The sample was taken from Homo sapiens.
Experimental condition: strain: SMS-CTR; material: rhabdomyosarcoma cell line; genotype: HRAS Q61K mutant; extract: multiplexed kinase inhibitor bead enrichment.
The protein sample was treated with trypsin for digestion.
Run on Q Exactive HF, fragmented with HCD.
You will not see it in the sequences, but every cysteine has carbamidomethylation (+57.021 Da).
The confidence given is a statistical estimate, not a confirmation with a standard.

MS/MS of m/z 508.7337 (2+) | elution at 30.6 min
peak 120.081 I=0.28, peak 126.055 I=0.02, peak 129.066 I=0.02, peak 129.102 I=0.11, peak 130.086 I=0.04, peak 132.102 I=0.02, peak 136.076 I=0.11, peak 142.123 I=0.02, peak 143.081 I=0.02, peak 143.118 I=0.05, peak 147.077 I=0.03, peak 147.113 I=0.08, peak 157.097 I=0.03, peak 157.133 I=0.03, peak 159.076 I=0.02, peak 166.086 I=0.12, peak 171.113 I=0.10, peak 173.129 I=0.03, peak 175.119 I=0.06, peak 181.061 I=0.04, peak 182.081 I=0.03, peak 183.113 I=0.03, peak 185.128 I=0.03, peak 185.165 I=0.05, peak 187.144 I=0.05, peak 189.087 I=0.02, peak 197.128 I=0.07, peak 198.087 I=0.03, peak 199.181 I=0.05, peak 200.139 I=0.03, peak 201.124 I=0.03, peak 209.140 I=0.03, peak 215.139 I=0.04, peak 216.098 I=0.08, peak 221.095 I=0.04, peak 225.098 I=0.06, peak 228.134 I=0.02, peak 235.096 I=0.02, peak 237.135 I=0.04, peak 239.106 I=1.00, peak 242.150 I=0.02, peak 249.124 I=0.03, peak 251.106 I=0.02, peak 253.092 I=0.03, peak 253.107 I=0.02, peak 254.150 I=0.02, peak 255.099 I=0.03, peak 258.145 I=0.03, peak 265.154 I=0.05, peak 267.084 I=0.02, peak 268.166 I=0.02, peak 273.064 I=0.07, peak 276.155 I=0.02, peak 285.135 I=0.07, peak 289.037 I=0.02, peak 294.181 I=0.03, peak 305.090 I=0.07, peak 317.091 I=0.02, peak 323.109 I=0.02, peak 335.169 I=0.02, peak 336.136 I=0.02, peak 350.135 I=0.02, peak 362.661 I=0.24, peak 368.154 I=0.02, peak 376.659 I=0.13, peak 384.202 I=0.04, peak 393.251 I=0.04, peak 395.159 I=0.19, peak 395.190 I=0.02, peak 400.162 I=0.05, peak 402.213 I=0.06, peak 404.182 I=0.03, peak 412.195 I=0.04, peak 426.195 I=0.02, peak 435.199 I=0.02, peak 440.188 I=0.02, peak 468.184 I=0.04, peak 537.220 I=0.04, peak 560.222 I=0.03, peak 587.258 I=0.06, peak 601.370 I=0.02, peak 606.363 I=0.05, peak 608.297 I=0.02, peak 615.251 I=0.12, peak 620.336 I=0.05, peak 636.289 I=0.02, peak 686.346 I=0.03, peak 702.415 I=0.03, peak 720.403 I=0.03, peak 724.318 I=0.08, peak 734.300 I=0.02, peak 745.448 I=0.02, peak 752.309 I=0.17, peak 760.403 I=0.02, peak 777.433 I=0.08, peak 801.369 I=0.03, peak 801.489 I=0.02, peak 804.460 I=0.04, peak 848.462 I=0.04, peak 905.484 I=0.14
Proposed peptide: SQDHFHVF
Probability correct: 98%
Other possibilities: none found
Modifications: none
Calculated monoisotopic mass: 1015.4512 Da
Precursor error: +1.6 ppm
Matched intensity: 25%
Bonds covered: 6 of 7
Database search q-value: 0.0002
Protein: Cytotoxic granule associated RNA binding protein TIA1 (TIA1, P31483)
Position in protein: 102-109
Precursor neutral mass: 1015.453 Da
Peptide ends: one end was not made by the enzyme
Labelled peaks: 166.09 -> y1, 265.15 -> y2, 402.21 -> y3, 686.35 -> y5, 801.37 -> y6, 216.10 -> b2, 468.18 -> b4, 615.25 -> b5, 752.31 -> b6, 376.66 -> b6²⁺, 426.20 -> b7²⁺, 384.20 -> y3-H2O, 198.09 -> b2-H2O, 734.30 -> b6-H2O, 440.19 -> a4, 587.26 -> a5, 724.32 -> a6, 400.16 -> DHF internal, 537.22 -> DHFH internal, 120.08 -> immonium F